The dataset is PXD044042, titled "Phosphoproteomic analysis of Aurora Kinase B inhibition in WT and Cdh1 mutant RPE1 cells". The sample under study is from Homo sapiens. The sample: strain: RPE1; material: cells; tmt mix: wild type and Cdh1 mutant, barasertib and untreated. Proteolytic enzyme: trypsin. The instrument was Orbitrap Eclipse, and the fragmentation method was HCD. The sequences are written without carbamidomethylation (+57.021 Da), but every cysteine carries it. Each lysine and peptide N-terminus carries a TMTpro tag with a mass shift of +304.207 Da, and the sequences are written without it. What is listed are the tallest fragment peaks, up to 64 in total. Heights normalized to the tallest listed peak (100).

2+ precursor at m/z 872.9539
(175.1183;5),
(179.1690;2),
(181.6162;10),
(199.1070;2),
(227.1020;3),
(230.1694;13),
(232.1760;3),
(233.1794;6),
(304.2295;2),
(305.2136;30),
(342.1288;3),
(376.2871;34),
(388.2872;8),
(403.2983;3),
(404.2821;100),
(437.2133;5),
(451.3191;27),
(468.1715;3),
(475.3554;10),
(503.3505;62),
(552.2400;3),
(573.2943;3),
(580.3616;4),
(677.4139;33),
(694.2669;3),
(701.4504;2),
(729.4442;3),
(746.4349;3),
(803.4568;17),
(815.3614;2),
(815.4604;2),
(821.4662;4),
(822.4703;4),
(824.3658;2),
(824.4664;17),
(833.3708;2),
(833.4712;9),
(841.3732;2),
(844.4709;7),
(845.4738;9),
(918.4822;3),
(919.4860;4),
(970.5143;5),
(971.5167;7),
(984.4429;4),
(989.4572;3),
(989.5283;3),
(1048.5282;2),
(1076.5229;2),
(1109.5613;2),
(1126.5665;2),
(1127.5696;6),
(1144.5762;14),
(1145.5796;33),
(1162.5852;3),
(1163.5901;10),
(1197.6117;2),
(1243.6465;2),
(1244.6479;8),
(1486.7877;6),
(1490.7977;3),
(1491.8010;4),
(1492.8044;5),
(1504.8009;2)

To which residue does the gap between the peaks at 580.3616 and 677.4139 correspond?
Peak-to-peak difference 97.0523; matches proline (P), residue mass 97.0528.

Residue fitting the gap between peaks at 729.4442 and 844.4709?
The peaks are 115.0267 apart, matching aspartate (D) with residue mass 115.0269.

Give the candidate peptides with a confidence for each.
VVPEDGS(+79.97)PEK (confidence 99%)

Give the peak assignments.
{"int PE-CO": 199.1070, "int PE": 227.1020, "cleaved tag": 305.2136, "int PED": 342.1288, "a1": 376.2871, "b1": 404.2821, "y1": 451.3191, "a2": 475.3554, "b2": 503.3505, "y2": 580.3616, "y3": 677.4139, "a4": 701.4504, "b4": 729.4442, "y4-H3PO4": 746.4349, "y5-H3PO4": 803.4568, "b5": 844.4709, "y6-H3PO4": 918.4822, "y6-H3PO4 13C": 919.4860, "b7-H3PO4": 970.5143, "y8-H3PO4": 1144.5762, "y9-H3PO4": 1243.6465}

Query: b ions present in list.
b1, b2, b4 and b5.

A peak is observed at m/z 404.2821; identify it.
m/z 404.2821 is due to b1, that is, the first residue (V), charge 1+.

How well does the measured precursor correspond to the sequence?
theoretical_mz=872.9543; error=-0.5 ppm.

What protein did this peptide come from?
A-kinase anchor protein 17A (AKAP17A, Q02040), residues 531 to 540.